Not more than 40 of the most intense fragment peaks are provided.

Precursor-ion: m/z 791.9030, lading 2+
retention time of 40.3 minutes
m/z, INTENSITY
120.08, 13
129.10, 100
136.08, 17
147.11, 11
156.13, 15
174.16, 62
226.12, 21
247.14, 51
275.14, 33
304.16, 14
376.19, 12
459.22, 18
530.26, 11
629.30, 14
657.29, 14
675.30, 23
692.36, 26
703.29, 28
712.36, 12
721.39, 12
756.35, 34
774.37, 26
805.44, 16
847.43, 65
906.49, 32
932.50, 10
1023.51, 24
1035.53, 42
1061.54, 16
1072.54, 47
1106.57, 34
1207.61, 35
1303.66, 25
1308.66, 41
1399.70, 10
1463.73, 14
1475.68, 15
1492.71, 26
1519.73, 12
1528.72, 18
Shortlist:
* (+26.02)-TFTTAETITNATSAK - tentative
Annotation: 120.08 = immonium F, 129.10 = y1-H2O, 147.11 = y1, 247.14 = a2, 275.14 = b2, 376.19 = b3, 459.22 = b4-H2O, 530.26 = b5-H2O, 692.36 = y7, 805.44 = y8, 906.49 = y9, 1035.53 = y10, 1106.57 = y11, 1207.61 = y12, 1308.66 = y13

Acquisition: Enzyme: trypsin.